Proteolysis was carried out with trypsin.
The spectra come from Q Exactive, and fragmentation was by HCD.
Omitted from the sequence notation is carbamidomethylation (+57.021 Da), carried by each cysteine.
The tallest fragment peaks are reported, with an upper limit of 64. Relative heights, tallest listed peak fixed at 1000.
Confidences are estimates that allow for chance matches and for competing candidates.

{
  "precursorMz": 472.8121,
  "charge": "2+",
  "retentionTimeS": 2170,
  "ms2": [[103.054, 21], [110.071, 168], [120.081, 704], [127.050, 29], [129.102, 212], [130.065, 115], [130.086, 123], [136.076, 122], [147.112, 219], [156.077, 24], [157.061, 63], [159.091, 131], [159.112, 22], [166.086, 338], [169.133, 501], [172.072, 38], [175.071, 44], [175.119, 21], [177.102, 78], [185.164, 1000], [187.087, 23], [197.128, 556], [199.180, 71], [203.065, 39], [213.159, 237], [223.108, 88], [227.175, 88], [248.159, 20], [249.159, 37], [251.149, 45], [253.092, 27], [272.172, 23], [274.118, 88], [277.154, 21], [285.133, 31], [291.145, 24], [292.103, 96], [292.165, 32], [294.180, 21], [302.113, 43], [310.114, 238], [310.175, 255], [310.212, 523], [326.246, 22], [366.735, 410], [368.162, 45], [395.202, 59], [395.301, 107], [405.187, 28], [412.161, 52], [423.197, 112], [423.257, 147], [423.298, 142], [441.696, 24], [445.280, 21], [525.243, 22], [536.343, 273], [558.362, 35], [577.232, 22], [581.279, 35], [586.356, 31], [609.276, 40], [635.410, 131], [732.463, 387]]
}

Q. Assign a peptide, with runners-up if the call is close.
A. VLPVILYK
Reliability: confident
Alternatives: -

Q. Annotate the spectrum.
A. 185.164: a2 | 197.128: internal PV | 310.212: b3 | 169.133: internal PV-CO | 366.735: y6^2+ | 732.463: y6 | 536.343: y4 | 310.175: y2 | 213.159: b2 | 147.112: y1 | 129.102: y1-H2O | 423.257: y3 | 423.298: internal LPVI | 635.410: y5 | 130.086: y1-NH3 | 136.076: Y immonium | 227.175: internal IL | 199.180: internal IL-CO | 249.159: internal LY-CO | 292.165: y2-H2O | 586.356: internal PVILY | 326.246: internal VIL | 277.154: internal LY

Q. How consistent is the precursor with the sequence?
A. The theoretical m/z is 472.8126, which gives an error of -1.0 ppm.

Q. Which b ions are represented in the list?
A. b2 and b3.

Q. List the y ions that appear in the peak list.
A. y1, y2, y3, y4, y5 and y6.

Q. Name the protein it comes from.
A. Hemicentin-1-like (LOC106598884, A0ABM3EE95), residues 104 to 111 (shared; other genes: 3).